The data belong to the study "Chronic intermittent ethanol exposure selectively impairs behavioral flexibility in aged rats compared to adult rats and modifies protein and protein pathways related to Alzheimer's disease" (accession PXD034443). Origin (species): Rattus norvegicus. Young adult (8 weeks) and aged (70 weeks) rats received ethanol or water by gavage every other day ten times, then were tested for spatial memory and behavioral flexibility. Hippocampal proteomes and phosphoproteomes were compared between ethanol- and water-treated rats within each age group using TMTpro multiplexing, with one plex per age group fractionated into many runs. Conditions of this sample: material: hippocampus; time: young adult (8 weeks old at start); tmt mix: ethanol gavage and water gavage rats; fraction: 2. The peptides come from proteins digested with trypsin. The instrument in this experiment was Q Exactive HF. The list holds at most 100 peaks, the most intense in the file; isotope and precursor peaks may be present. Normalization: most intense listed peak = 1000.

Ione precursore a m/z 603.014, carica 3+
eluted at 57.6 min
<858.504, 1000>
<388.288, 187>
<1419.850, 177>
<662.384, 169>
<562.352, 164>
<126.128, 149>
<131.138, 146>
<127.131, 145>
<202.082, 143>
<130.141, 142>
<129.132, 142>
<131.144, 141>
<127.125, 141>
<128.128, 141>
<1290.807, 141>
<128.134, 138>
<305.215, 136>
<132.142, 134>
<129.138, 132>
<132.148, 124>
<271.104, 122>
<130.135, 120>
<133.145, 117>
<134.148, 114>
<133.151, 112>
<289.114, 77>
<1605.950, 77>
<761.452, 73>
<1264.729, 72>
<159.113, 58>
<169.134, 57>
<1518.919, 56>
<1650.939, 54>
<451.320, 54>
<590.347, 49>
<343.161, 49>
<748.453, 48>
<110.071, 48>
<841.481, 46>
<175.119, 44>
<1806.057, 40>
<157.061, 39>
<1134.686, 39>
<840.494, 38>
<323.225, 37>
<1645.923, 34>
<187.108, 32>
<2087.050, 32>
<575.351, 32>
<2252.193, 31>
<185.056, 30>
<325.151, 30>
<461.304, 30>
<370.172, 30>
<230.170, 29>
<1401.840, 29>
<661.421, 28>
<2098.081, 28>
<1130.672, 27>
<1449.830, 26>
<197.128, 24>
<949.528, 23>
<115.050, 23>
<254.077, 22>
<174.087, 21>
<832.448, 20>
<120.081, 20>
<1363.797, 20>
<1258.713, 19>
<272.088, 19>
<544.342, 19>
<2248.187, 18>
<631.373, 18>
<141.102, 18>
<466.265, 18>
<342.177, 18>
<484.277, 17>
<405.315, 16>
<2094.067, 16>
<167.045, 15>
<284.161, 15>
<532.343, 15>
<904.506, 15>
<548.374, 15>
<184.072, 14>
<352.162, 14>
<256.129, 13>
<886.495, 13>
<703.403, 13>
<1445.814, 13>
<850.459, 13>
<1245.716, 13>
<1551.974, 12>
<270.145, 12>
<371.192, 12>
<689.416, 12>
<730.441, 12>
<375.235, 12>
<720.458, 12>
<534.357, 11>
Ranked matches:
#1 SNSVEK[+304.2071]PVSSLLSR (0.99)
Formula: C71[13C]7H136N20[15N]2O26; Explained intensity: 79%; Bonds covered: 10 of 13; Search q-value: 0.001; Order not fixed by the main ion series: S1-N2, S10-L11, L12-S13
Annotation:
y(8) 858.50
y(10) 1419.85
y(6) 662.38
EK[+304.2071] internal 562.35
reporter 126.13
reporter 131.14
reporter 127.13
b(2) 202.08
reporter 130.14
reporter 129.13
reporter 131.14
reporter 127.13
reporter 128.13
y(9) 1290.81
reporter 128.13
intact tag 305.22
reporter 132.14
reporter 129.14
reporter 132.15
b(3)-H2O 271.10
reporter 130.14
reporter 133.15
reporter 134.15
reporter 133.15
b(3) 289.11
y(12) 1605.95
y(7) 761.45
SV-CO internal 159.11
PV-CO internal 169.13
y(11) 1518.92
SVEK[+304.2071] internal 748.45
y(8)-NH3 841.48
y(1) 175.12
y(8)-H2O 840.49
SV internal 187.11
y(5) 575.35
b(2)-NH3 185.06
b(4)-H2O 370.17
y(10)-H2O 1401.84
VEK[+304.2071] internal 661.42
PV internal 197.13
b(6) 949.53
a(2) 174.09
b(3)-NH3 272.09
EK[+304.2071]-H2O internal 544.34
b(6)-H2O++ 466.27
PVSSL internal 484.28
PVS internal 284.16
b(2)-H2O 184.07
PVSS internal 371.19
y(3) 375.24
EK[+304.2071]-CO internal 534.36